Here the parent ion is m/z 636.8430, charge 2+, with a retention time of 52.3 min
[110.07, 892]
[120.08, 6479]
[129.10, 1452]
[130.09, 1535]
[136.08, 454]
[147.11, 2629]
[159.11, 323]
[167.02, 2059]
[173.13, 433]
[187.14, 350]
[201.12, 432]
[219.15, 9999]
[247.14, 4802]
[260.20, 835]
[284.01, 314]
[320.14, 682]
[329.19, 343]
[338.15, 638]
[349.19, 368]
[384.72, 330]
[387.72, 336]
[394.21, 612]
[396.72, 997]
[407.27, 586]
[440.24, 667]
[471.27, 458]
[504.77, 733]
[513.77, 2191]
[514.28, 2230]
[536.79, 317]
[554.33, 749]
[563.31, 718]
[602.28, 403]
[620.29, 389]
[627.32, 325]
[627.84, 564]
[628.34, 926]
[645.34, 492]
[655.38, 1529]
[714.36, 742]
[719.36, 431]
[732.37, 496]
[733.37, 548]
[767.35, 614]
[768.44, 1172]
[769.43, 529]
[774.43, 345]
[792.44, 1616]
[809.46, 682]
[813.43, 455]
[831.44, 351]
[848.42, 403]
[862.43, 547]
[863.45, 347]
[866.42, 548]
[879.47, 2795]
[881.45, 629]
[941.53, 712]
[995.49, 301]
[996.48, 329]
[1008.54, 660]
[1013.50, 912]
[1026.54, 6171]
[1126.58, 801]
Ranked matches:
1. FVFSHTFFIK, probability 99%
Modifications: none; Elemental formula: C66H89N13O13; Monoisotopic mass: 1271.6703 Da; Explained intensity: 75%; Protein's organism: Homo sapiens; Observed mass: 1271.671 Da
Peak labels: 110.07 is H immonium | 120.08 is F immonium | 129.10 is y1-H2O | 130.09 is y1-NH3 | 147.11 is y1 | 219.15 is a2 | 247.14 is b2 | 260.20 is y2 | 387.72 is y6-H2O²⁺ | 394.21 is b3 | 396.72 is y6²⁺ | 407.27 is y3 | 440.24 is y7²⁺ | 504.77 is y8-H2O²⁺ | 513.77 is y8²⁺ | 514.28 is y8²⁺ iso1 | 554.33 is y4 | 563.31 is y9²⁺ | 627.84 is precursor-H2O²⁺ | 655.38 is y5 | 719.36 is b6 | 774.43 is y6-H2O | 792.44 is y6 | 848.42 is b7-H2O | 866.42 is b7 | 879.47 is y7 | 1008.54 is y8-H2O | 1013.50 is b8 | 1026.54 is y8 | 1126.58 is b9

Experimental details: Organism of origin: Homo sapiens. Peptides were fragmented with HCD.